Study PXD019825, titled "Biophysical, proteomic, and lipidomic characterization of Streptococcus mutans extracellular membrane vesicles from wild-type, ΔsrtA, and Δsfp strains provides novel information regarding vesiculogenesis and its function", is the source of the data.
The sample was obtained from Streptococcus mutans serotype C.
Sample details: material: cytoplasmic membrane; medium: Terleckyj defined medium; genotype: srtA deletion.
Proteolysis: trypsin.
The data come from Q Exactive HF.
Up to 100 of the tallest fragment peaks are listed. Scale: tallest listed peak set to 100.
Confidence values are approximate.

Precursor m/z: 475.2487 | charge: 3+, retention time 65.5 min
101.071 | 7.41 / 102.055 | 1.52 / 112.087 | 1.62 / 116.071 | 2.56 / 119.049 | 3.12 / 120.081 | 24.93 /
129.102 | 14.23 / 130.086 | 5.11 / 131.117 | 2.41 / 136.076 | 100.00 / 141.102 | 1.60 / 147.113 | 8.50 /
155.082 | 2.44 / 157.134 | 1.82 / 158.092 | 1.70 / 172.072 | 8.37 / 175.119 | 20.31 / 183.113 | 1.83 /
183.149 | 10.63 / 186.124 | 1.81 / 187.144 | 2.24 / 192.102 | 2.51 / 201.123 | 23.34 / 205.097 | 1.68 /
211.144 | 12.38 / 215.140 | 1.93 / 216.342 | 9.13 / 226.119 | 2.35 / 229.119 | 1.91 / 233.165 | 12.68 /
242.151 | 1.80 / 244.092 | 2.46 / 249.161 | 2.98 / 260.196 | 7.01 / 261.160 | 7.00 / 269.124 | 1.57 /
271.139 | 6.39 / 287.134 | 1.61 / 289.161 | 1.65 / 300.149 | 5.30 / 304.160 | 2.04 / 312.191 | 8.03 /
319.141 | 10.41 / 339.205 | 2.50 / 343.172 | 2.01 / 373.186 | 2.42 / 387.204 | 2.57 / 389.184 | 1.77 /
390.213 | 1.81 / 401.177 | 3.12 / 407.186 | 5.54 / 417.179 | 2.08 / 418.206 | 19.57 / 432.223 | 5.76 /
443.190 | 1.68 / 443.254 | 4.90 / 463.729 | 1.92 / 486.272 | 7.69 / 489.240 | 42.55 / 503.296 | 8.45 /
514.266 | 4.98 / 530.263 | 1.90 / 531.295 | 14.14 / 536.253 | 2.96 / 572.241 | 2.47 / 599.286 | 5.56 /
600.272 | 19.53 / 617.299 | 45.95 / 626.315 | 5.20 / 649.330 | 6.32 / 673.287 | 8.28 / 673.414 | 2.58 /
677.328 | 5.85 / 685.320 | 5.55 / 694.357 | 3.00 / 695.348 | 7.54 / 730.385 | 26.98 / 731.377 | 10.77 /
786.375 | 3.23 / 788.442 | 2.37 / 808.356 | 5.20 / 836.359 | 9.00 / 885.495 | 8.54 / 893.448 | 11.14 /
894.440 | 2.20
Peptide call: LFGNVYLQANER - 99%
Molecular formula: C64H98N18O19
Monoisotopic mass: 1422.7256 Da
Intensity explained: 63%
From protein: Alpha-1,4 glucan phosphorylase (IGS65_001035, A0AAX1K3M9)
Species: Streptococcus mutans
Stretches of unproven order: L1-F2, G3-N4
Fragment ions: y1 at 175.119 | y2 at 304.160 | y3 at 418.206 | y4 at 489.240 | y5 at 617.299 | y6 at 730.385 | y7 at 893.448 | b2 at 261.160 | b4 at 432.223 | b5 at 531.295 | b6 at 694.357 | y1-NH3 at 158.092 | y2-NH3 at 287.134 | y3-NH3 at 401.177 | y5-H2O at 599.286 | y5-NH3 at 600.272 | y5-H2O++ at 300.149 | b5-NH3 at 514.266 | b6-NH3 at 677.328 | a2 at 233.165 | a5 at 503.296 | internal-GN at 172.072 | internal-FG at 205.097 | internal-LQ at 242.151 | internal-NE at 244.092 | internal-GNV at 271.139 | internal-FGN at 319.141 | internal-QANE at 443.190 | immonium Q at 101.071 | immonium E at 102.055 | immonium R-NH3 at 112.087 | immonium F at 120.081 | immonium Y at 136.076